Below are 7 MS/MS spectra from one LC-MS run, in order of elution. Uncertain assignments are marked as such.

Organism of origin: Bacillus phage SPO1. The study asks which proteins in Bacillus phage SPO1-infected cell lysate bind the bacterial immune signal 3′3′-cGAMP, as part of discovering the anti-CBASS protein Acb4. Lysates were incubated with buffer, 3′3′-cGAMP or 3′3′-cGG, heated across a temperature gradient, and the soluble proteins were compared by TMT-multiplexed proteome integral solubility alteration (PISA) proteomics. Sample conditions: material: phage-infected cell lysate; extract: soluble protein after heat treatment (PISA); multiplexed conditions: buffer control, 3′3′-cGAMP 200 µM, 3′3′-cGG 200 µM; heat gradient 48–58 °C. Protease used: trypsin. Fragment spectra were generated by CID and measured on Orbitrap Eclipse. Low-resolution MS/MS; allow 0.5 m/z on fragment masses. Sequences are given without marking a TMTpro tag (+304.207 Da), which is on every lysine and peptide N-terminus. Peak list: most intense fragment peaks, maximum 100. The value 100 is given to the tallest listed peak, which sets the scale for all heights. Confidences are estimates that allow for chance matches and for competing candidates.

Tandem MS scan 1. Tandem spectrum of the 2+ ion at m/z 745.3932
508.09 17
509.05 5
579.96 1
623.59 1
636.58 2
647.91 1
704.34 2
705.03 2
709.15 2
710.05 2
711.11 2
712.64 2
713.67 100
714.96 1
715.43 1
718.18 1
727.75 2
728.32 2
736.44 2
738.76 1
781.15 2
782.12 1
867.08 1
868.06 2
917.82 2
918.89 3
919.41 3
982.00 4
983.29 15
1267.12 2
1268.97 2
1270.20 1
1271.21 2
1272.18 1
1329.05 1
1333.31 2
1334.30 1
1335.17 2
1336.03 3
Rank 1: M(ox)QEASN(deam)GK [favoured]
Fragment annotation:
y2: 508.09
y2 isotope: 509.05
y5: 781.15
y5 isotope: 782.12

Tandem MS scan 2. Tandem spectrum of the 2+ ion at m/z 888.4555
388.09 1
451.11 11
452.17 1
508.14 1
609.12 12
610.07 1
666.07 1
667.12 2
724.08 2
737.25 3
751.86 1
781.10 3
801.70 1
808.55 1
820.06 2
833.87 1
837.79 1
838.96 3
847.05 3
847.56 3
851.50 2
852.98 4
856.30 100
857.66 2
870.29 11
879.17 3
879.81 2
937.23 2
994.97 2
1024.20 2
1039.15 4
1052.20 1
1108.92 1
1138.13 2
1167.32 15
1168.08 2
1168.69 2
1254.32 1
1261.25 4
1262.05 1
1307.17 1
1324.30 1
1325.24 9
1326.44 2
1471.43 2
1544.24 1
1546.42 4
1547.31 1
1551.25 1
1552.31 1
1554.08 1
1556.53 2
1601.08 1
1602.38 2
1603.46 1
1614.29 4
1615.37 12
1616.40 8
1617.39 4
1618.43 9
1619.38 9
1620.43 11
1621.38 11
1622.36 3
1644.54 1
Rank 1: M(ox)GENSGVNTDK [favoured]
Fragment annotation:
y1: 451.11
y1 isotope: 452.17
y3: 667.12
a4: 724.08
y4: 781.10
b5: 838.96
b10: 1325.24

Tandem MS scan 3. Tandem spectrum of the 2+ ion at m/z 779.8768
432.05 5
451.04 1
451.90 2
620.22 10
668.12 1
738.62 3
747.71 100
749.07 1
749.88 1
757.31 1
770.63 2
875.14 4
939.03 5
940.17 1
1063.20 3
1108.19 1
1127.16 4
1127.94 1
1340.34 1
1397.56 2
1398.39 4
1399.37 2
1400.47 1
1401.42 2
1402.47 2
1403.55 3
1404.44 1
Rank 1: unidentified

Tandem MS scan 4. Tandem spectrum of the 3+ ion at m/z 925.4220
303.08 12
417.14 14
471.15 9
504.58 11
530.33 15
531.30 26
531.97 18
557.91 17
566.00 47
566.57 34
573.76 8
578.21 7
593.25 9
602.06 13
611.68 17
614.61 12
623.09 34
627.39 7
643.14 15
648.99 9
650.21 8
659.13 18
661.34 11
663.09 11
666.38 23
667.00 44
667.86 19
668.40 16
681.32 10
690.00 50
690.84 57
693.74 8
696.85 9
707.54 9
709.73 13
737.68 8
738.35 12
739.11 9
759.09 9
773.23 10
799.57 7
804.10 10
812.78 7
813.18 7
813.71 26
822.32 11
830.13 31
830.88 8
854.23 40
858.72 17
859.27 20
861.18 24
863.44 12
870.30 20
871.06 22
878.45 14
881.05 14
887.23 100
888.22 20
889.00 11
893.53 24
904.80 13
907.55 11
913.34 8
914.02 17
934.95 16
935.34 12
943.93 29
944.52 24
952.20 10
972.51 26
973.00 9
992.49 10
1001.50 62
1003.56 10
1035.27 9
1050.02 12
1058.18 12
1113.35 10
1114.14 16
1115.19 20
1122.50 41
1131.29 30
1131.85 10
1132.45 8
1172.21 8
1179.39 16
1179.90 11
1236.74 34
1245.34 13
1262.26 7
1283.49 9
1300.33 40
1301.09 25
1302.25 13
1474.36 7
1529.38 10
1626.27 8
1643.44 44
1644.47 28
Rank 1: SGGGQYFGGGQNDNPFGGNQNNQR [secure]
Share of listed intensity explained: 45%; Cleavages seen: 16 of 23
Fragment annotation:
y2: 303.08
y3: 417.14
y10 2+: 566.00
y11 2+: 623.09
y5: 659.13
b12 2+: 707.54
y13 2+: 737.68
y6: 773.23
b14 2+: 822.32
y7 or y15 2+: 830.13
b6: 854.23
y16 2+: 858.72
b15 2+: 871.06
y8: 887.23
y8 isotope: 888.22
b16-H2O 2+: 935.34
b16 2+: 944.52
b17 2+: 973.00
b18-H2O 2+: 992.49
b18 2+ or b7: 1001.50
b8 or b19 2+: 1058.18
y10-H2O or b20-H2O 2+: 1113.35
b9: 1115.19
b20 2+: 1122.50
y10: 1131.29
b10: 1172.21
b21 2+: 1179.39
b22 2+: 1236.74
y11: 1245.34
b11-NH3: 1283.49
b23 2+ or b11: 1300.33
y13: 1474.36
b13: 1529.38
b14: 1643.44
b14 isotope: 1644.47

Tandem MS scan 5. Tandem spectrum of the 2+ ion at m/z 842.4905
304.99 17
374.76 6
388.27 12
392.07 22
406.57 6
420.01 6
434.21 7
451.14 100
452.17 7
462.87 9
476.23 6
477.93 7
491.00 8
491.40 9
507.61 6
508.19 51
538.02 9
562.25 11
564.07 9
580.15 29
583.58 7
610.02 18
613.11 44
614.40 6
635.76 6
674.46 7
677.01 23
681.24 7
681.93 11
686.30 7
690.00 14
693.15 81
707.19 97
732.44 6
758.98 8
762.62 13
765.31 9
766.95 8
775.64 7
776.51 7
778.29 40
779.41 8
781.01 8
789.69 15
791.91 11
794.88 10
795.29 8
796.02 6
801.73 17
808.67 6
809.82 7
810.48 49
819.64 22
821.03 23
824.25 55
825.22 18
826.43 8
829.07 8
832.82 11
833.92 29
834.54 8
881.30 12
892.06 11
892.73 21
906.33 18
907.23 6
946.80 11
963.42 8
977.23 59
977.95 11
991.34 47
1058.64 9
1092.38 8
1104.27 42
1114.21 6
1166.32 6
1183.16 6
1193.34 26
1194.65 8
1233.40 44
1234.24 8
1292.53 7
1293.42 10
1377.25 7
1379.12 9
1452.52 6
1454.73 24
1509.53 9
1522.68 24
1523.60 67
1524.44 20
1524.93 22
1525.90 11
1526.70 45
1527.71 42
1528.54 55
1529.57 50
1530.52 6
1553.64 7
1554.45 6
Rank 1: SVTN(deam)ANVIEK [secure]
Share of listed intensity explained: 37%; Cleavages seen: 8 of 9; Protein match: Gp3.3 (3.3, B6V2N6)
Fragment annotation:
b1: 392.07
y1-NH3: 434.21
y1: 451.14
y1 isotope: 452.17
b2: 491.00
y2-H2O: 562.25
a3: 564.07
y2: 580.15
b4-NH3: 690.00
y3: 693.15
b4: 707.19
b5: 778.29
b5 isotope: 779.41
y5: 906.33
y5 isotope: 907.23
y6: 977.23
b7: 991.34
y7: 1092.38
b8: 1104.27
y8: 1193.34
b9: 1233.40
b9 isotope: 1234.24
y9: 1292.53

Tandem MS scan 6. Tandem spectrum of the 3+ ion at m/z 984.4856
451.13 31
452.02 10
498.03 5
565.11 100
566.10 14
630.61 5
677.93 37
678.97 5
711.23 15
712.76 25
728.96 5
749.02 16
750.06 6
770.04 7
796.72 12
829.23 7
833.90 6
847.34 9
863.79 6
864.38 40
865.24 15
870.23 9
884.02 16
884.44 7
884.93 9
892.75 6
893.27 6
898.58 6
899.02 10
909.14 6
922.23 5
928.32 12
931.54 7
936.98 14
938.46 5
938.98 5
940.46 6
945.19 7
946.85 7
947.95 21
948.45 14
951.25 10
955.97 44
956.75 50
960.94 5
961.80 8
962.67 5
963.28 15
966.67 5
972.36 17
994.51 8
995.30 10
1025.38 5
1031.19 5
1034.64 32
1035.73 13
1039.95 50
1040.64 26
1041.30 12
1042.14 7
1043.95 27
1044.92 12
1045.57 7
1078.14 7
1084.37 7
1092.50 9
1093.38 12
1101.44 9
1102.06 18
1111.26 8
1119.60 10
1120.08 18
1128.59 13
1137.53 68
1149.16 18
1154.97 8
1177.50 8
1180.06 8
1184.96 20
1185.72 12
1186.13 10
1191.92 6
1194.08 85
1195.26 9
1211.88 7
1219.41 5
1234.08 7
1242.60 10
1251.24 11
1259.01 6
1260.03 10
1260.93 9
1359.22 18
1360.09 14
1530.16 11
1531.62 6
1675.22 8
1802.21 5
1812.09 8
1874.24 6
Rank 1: M(ox)NFGNGVN(deam)GFGNGSQADVDALNK [uncertain]; or M(ox)NFGNGVNGFGN(deam)GSQADVDALNK [outside chance]; or M(ox)NFGN(deam)GVNGFGNGSQADVDALNK [outside chance]; or M(ox)N(deam)FGNGVNGFGNGSQADVDALNK [outside chance]
Protein match: Gp6.1 (6.1, B6V2N7)
Fragment annotation for the leading candidate:
y1: 451.13
y2: 565.11
y11 2+: 711.23
y4: 749.02
y4 isotope: 750.06
b4: 770.04
y13 2+: 796.72
y5: 864.38
y5 isotope: 865.24
y14 2+: 870.23
b5: 884.02
b15-H2O 2+: 892.75
y15 2+: 899.02
b16-H2O 2+: 928.32
b16 2+: 936.98
y16 2+: 956.75
y6: 963.28
b17 2+: 995.30
y18-H2O 2+: 1025.38
y18 2+: 1034.64
y7: 1078.14
b19 2+: 1102.06
y20 2+: 1120.08
b20 2+: 1137.53
y8: 1149.16
b21 2+: 1194.08
b22 2+: 1251.24
b10: 1359.22
b10 isotope: 1360.09

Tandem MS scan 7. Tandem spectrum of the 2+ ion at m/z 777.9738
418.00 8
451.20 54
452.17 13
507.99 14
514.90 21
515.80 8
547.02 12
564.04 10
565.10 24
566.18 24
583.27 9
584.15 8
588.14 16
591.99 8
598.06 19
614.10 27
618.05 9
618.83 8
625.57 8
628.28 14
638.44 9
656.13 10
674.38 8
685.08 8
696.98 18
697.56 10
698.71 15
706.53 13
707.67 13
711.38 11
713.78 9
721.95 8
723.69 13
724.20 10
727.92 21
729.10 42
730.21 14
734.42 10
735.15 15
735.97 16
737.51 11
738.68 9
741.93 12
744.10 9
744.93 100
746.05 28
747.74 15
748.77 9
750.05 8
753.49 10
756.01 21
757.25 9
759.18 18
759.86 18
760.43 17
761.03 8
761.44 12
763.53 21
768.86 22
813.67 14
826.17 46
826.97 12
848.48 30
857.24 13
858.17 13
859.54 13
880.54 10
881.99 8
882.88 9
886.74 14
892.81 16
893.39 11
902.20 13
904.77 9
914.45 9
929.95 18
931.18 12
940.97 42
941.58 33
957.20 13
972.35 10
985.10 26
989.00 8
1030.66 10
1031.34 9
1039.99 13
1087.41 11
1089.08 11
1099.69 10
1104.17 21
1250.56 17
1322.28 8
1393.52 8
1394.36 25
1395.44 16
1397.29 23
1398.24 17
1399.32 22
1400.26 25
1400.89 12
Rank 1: PLVDEVFK [favoured]
Fragment annotation:
y1: 451.20
y1 isotope: 452.17
b2: 514.90
b2 isotope: 515.80
y2: 598.06
b3: 614.10
y3: 696.98
b4: 729.10
b4 isotope: 730.21
parent-H2O 2+: 768.86
y4: 826.17
b5: 858.17
y5: 941.58
b6: 957.20